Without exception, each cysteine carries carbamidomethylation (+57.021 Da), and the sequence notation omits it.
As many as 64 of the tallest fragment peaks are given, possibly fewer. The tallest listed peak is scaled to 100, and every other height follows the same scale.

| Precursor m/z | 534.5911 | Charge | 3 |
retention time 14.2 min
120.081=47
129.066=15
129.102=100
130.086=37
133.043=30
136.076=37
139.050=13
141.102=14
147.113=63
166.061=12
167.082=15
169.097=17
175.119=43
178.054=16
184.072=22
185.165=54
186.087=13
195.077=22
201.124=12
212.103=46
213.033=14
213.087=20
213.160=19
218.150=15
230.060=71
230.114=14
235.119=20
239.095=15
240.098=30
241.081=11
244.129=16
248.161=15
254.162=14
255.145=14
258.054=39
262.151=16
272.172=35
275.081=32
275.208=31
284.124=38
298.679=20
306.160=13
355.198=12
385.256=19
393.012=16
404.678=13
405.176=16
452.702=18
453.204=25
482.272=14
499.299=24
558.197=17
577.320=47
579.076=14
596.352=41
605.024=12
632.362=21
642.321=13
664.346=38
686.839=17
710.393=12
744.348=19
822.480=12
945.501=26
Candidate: CNPADVGQQLEDKK [90%]
Formula: C65H108N20O25S
Theoretical neutral mass: 1600.7515 Da
Share of listed intensity explained: 30%
Cleavages seen: 6 of 13
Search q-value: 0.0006
Taxon: Homo sapiens
Precursor neutral mass: 1600.751 Da
Termini: one end was not made by the enzyme
Order not shown by the fragments: C1-N2, P3-D5, G7-Q9, L10-D12
Peak annotations:
* 147.113 = y1
* 275.208 = y2
* 632.362 = y5
* 945.501 = y8
* 664.346 = y12²⁺
* 275.081 = b2
* 558.197 = b5
* 129.102 = y1-H2O
* 130.086 = y1-NH3
* 258.054 = b2-NH3
* 133.043 = a1
* 284.124 = PAD internal

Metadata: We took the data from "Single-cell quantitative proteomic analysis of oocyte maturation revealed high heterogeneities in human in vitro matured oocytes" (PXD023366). Biological source: Homo sapiens. Sample conditions: material: oocyte (single cell); time: metaphase II; treatment: in vitro maturation. The digestion used trypsin. How were the spectra acquired? On Q Exactive HF, using HCD.